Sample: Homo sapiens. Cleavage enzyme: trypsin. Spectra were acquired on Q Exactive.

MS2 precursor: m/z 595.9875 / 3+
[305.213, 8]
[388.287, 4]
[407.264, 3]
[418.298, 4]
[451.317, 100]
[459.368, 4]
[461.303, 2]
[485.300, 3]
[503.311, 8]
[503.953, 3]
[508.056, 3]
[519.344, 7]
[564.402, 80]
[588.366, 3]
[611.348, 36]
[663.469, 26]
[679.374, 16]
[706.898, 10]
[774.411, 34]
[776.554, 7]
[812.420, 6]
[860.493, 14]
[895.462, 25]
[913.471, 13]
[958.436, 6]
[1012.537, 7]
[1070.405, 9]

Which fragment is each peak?
305.213 -> intact tag | 418.298 -> b1 | 451.317 -> y1 | 519.344 -> b2 | 611.348 -> y2 | 679.374 -> b3 | 774.411 -> y3 | 895.462 -> b5-18 | 913.471 -> b5 | 1012.537 -> b6

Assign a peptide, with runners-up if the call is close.
[TMTpro]-LTC[Carbamidomethyl]FSVYC[Carbamidomethyl]K[TMTpro]
Confidence: very high, 99%
Lower-ranked matches: none close

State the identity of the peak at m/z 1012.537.
Ion b6 is the peak at m/z 1012.537: the first 6 residues (LTCFSV), charge 1+.

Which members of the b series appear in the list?
b1, b2, b3, b5 and b6.

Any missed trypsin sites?
No, none.